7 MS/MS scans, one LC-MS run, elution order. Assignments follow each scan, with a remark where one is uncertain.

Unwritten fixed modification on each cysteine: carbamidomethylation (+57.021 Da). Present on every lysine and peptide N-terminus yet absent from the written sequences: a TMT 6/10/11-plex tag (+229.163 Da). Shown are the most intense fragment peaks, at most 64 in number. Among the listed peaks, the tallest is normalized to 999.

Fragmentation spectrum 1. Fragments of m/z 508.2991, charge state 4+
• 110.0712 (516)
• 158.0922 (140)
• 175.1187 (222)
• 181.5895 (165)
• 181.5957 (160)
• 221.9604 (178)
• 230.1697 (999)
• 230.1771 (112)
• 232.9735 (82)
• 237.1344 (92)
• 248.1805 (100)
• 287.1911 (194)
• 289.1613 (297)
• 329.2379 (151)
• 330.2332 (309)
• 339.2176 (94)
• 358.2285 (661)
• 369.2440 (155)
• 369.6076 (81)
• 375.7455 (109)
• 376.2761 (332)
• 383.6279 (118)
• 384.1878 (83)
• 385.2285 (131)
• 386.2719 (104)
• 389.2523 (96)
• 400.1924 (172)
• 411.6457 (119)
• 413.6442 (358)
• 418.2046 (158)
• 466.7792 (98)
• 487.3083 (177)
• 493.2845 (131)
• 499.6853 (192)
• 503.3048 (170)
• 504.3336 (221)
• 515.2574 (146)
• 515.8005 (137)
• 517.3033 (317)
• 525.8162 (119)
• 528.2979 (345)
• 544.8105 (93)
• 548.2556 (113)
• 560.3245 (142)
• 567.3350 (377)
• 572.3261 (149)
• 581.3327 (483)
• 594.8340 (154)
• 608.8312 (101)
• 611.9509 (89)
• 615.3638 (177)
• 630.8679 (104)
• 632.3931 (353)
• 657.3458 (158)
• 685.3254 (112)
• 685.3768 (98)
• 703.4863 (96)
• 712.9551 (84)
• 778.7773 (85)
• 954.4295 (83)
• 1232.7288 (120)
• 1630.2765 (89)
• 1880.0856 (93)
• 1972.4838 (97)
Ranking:
* RPPPTPGTQVHQQK at M+1, 99%
Theoretical neutral mass: 2028.1634 Da; Matched intensity: 36%
Identified fragments:
ion	m/z
y1 +K	376.2761
y2 +Q	504.3336
y3 +Q	632.3931
y4++ +H	385.2285
b1 +R	386.2719
b4++ +PPP	339.2176
b7++ +TPG	466.7792
b8++ +T	517.3033
b9++ +Q	581.3327
b10++ +V	630.8679
y2-NH3	487.3083
y3-NH3	615.3638
b9-H2O++	572.3261
internal PGTQ	384.1878
immonium H	110.0712
tag ion	230.1697

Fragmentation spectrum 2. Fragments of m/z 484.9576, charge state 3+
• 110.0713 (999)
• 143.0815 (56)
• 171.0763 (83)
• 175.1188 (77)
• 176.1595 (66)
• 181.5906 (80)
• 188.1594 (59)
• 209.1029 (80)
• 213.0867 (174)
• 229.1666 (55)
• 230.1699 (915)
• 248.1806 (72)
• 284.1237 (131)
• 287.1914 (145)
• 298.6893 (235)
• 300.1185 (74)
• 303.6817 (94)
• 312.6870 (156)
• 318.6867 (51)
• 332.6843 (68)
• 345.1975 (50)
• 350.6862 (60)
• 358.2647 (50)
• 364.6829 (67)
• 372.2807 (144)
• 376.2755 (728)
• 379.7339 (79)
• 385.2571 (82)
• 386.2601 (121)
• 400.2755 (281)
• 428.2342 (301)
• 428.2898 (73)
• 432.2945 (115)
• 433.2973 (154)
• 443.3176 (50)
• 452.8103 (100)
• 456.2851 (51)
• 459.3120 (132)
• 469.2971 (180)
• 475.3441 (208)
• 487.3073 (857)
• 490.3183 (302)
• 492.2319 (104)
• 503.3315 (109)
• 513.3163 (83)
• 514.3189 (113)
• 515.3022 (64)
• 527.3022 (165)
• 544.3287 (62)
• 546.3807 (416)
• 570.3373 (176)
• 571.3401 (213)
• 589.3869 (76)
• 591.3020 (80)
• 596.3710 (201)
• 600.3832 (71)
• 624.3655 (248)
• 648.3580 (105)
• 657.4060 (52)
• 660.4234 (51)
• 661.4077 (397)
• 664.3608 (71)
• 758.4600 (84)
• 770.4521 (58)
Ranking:
* GISHAPN(+0.98)AVK, 98%
Theoretical neutral mass: 1451.8502 Da; Matched intensity: 63%
Identified fragments:
ion	m/z
y1 +K	376.2755
y2 +V	475.3441
y3 +A	546.3807
y4 +N(+0.98)	661.4077
y5 +P	758.4600
y5++	379.7339
y8++ +SHA	527.3022
b1 +G	287.1914
b2 +I	400.2755
b3 +S	487.3073
b4 +H	624.3655
b4++	312.6870
y1-H2O	358.2647
b3-H2O	469.2971
b4-H2O++	303.6817
a2	372.2807
a3	459.3120
a4	596.3710
internal HA	209.1029
internal PN(+0.98)	213.0867
internal APN(+0.98)	284.1237
immonium H	110.0713
tag ion	230.1699

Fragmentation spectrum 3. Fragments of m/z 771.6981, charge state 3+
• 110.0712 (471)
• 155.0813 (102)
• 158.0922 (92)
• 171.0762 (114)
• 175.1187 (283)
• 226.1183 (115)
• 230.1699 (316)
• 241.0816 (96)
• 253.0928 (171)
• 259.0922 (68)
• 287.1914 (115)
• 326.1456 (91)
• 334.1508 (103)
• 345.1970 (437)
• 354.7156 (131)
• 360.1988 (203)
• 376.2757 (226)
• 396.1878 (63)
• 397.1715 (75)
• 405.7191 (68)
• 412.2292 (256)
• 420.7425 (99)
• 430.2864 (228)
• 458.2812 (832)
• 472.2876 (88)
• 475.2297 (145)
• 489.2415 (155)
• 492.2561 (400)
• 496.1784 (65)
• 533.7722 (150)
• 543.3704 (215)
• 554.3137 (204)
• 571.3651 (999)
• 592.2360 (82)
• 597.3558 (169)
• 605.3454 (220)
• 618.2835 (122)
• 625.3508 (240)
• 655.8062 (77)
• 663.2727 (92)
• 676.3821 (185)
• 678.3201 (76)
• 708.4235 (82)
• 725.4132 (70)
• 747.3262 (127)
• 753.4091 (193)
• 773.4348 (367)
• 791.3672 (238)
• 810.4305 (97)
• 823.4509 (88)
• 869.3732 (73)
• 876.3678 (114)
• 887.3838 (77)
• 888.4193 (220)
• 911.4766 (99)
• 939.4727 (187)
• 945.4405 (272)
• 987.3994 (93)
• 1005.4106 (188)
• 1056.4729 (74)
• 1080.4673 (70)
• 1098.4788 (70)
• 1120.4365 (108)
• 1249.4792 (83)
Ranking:
* GPP(+15.99)GAQGEM(+15.99)GPQGPP(+15.99)GEP(+15.99)GFR, 55%
* GPP(+15.99)GAQGEMGP(+15.99)QGPP(+15.99)GEP(+15.99)GFR, 10%
Identified fragments under the best match:
ion	m/z
y1 +R	175.1187
y4 +P(+15.99)GF	492.2561
y6 +GE	678.3201
y7 +P(+15.99)	791.3672
y7++	396.1878
y8 +P	888.4193
y9 +G	945.4405
b1 +G	287.1914
b4 +PP(+15.99)G	554.3137
b5 +A	625.3508
b6 +Q	753.4091
b7 +G	810.4305
b8 +E	939.4727
y1-NH3	158.0922
y4-NH3	475.2297
y10-NH3	1056.4729
a5	597.3558
a6	725.4132
a8	911.4766
internal PP(+15.99)GE	397.1715
tag ion	230.1699

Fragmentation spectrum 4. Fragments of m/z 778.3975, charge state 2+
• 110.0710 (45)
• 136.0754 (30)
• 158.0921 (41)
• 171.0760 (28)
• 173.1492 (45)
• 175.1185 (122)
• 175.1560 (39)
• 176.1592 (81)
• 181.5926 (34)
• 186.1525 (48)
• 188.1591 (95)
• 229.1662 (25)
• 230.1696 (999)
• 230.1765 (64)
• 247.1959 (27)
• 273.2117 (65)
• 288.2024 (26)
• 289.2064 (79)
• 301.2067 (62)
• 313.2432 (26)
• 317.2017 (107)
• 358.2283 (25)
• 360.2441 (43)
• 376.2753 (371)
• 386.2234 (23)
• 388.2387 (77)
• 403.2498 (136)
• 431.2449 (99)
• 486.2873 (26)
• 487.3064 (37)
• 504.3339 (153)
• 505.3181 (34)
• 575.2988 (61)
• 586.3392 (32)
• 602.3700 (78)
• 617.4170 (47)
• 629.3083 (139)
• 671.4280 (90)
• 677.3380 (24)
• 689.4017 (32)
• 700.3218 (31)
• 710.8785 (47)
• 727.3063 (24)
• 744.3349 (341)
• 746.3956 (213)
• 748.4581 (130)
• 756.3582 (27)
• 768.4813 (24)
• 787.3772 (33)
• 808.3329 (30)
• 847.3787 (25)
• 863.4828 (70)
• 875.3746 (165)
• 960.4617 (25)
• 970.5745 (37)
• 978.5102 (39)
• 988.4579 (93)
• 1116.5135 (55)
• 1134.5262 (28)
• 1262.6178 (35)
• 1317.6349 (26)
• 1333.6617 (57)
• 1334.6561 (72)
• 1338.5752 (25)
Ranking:
* SNM(+15.99)DDMLQK, 99%
Theoretical neutral mass: 1554.7788 Da; Matched intensity: 63%; Specificity: one end was not made by the enzyme
Identified fragments:
ion	m/z
y1 +K	376.2753
y2 +Q	504.3339
y3 +L	617.4170
y4 +M	748.4581
y5 +D	863.4828
y6 +D	978.5102
b1 +S	317.2017
b2 +N	431.2449
b5 +M(+15.99)DD	808.3329
y2-NH3	487.3064
b4-CH4SO	629.3083
b5-CH4SO	744.3349
b6-CH4SO	875.3746
b7-CH4SO	988.4579
b8-CH4SO	1116.5135
a1	289.2064
a2	403.2498
parent-CH4SO++	746.3956
tag ion	230.1696

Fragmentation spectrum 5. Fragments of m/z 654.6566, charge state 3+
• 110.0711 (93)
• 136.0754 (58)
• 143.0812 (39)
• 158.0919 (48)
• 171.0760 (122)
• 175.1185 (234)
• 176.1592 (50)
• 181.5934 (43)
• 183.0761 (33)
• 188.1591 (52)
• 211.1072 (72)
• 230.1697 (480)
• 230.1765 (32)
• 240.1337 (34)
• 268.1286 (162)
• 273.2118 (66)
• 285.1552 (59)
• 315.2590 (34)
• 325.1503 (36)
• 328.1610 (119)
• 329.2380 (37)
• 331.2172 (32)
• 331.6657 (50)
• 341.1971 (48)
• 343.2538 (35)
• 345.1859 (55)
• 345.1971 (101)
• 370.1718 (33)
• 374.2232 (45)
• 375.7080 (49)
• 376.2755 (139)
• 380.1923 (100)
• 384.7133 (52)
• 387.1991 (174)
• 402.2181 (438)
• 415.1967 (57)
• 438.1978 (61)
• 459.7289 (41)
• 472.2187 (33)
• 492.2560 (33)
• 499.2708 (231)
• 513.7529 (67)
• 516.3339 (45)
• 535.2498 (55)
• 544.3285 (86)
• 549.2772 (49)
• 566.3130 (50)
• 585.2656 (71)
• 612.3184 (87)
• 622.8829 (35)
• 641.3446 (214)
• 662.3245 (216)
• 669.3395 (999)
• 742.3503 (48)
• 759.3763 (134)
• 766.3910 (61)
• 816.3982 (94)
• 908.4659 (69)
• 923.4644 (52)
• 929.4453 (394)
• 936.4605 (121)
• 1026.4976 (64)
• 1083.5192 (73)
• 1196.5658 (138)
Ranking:
* DGPP(+15.99)GPP(+15.99)GPP(+15.99)GPP(+15.99)GFP(+15.99)GR, 75%
Identified fragments:
ion	m/z
y1 +R	175.1185
y3 +P(+15.99)G	345.1859
y4 +F	492.2560
y5 +G	549.2772
y6 +P(+15.99)	662.3245
y6++	331.6657
y7 +P	759.3763
y7++	380.1923
y8 +G	816.3982
y9 +P(+15.99)	929.4453
y10 +P	1026.4976
y10++	513.7529
y11 +G	1083.5192
y12 +P(+15.99)	1196.5658
b1 +D	345.1971
b2 +G	402.2181
b3 +P	499.2708
b4 +P(+15.99)	612.3184
b5 +G	669.3395
b6 +P	766.3910
b8 +P(+15.99)G	936.4605
y1-NH3	158.0919
y3-NH3	328.1610
y7-NH3	742.3503
a2	374.2232
a5	641.3446
a8	908.4659
internal P(+15.99)G-CO	143.0812
internal P(+15.99)G	171.0760
internal PP(+15.99)	211.1072
internal GPP(+15.99)	268.1286
internal GPP(+15.99)G	325.1503
internal PP(+15.99)GF	415.1967
internal P(+15.99)GPP(+15.99)G	438.1978
internal PP(+15.99)GPP(+15.99)G	535.2498
internal P(+15.99)GPP(+15.99)GF	585.2656
tag ion	230.1697

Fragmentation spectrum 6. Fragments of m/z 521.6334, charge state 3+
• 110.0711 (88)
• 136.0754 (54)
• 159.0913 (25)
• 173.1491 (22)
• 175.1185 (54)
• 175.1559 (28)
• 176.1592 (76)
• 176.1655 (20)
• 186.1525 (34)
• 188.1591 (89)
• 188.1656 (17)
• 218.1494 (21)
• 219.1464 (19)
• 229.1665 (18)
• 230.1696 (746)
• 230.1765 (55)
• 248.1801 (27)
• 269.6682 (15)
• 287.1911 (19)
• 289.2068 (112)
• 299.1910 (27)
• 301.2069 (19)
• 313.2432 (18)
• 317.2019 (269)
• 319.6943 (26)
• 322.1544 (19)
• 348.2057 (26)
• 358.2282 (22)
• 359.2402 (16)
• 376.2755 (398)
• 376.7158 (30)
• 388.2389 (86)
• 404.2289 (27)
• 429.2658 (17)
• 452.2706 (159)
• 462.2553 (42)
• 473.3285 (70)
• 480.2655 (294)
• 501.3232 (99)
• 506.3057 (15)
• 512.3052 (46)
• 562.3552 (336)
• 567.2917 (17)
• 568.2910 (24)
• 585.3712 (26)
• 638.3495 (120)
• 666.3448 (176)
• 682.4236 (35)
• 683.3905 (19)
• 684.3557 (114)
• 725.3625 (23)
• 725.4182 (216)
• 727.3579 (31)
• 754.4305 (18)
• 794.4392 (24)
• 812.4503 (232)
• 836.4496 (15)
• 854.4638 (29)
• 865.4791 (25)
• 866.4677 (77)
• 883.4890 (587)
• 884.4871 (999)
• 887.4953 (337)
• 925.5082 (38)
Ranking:
* ASLHGGEPT(-18.01)TILR, 15%
* ASLHGGEPTT(-18.01)ILR, 15%
Identified fragments under the best match:
ion	m/z
y1 +R	175.1185
y5	585.3712
y6 +P	682.4236
y9 +GGE	925.5082
b1 +A	301.2069
b2 +S	388.2389
b3 +L	501.3232
b4++ +H	319.6943
b5++ +G	348.2057
b6++ +G	376.7158
b11++	638.3495
y7-NH3	794.4392
a3	473.3285
immonium H	110.0711
tag ion	230.1696

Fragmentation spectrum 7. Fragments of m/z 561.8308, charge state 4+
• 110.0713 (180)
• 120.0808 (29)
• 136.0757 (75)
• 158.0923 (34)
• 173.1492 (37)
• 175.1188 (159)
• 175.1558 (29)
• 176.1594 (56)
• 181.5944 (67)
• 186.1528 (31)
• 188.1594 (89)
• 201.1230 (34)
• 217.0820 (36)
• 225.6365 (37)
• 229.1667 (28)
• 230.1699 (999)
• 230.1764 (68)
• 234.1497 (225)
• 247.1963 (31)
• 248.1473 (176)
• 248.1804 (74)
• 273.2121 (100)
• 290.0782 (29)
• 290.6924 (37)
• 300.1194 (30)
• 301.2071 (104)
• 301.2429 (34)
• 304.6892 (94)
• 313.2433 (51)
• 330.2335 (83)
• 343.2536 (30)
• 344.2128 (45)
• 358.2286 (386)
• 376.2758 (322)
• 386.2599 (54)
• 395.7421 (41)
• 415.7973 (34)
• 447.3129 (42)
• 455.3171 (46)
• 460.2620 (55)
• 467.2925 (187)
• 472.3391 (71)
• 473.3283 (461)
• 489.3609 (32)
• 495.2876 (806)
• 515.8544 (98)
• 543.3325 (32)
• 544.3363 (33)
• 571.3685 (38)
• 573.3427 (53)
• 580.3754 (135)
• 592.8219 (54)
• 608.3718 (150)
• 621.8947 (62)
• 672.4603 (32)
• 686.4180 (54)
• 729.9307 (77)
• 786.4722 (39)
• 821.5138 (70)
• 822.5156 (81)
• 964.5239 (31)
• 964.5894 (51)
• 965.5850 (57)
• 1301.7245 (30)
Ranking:
* QHLLSEM(+15.99)ESLKPK at M+1, 99%
Theoretical neutral mass: 2242.2964 Da; Matched intensity: 65%
Identified fragments:
ion	m/z
y1 +K	376.2758
y2 +P	473.3283
y3++ +K	415.7973
y4++ +L	472.3391
y5++ +S	515.8544
y6++ +E	580.3754
b1 +Q	358.2286
b2 +H	495.2876
b2++	248.1473
b3 +L	608.3718
b3++	304.6892
y2-H2O	455.3171
y6-H2O++	571.3685
b5-H2O++	395.7421
b6-H2O++	460.2620
a1	330.2335
a2	467.2925
internal LS	201.1230
internal SE	217.0820
immonium H	110.0713
tag ion	230.1699

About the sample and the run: The sample under study is from Sus scrofa domesticus. Lung proteins extracted by boiling in SDS/NP-40 lysis buffer, BCA and in-gel quantitation, TMT 11-plex labelling, peptide fractionation, Orbitrap LC-MS with MS2, SPS-MS3 or RTS-MS3 acquisition. Recorded for this sample: material: lung tissue; tmt mix: control and hydrogen sulfide inhalation lung samples; fraction: fraction 4. The sample was digested using trypsin. MS2 spectra: HCD, acquired on Orbitrap Fusion Lumos.